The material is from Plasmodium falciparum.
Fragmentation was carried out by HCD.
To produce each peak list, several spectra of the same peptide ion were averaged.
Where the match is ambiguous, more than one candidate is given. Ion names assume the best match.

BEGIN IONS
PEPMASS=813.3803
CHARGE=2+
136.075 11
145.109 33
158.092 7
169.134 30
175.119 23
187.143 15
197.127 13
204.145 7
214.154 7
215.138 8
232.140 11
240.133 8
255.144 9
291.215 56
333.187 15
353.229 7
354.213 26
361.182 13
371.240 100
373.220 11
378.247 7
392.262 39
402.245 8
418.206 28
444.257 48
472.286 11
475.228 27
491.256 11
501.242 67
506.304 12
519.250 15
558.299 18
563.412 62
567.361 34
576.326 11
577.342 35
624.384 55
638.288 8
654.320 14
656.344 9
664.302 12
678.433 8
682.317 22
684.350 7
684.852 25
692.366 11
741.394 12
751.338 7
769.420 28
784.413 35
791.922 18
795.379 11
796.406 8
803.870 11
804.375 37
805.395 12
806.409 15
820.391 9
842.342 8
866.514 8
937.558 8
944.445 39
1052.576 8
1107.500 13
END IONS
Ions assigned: 371.240 (y3) | 501.242 (b4-H2O) | 624.384 (y6) | 944.445 (y8) | 804.375 (precursor-H2O²⁺) | 784.413 (y7) | 567.361 (y5) | 145.109 (tag ion) | 169.134 (int. PV-CO) | 418.206 (b3) | 354.213 (y3-NH3) | 175.119 (y1) | 682.317 (b5) | 519.250 (b4) | 333.187 (a2) | 654.320 (a5) | 197.127 (int. PV) | 361.182 (b2) | 1107.500 (y9) | 664.302 (b5-H2O) | 232.140 (b1) | 491.256 (a4) | 136.075 (Y immonium) | 842.342 (b6) | 204.145 (a1) | 353.229 (y3-H2O) | 158.092 (y1-NH3)
Candidate: [iTRAQ4plex]-SEGTYC[Carbamidomethyl]C[Carbamidomethyl]GPVPVR
Match confidence: very high
Alternative assignments: nothing close
Modifications: an iTRAQ 4-plex tag on the N-terminus, carbamidomethylation on C6 and carbamidomethylation on C7; Molecular formula: C65[13C]3H108N19[15N]O22S2; Monoisotopic mass: 1624.7459 Da; Explained intensity: 53%; Bond coverage: 10 of 12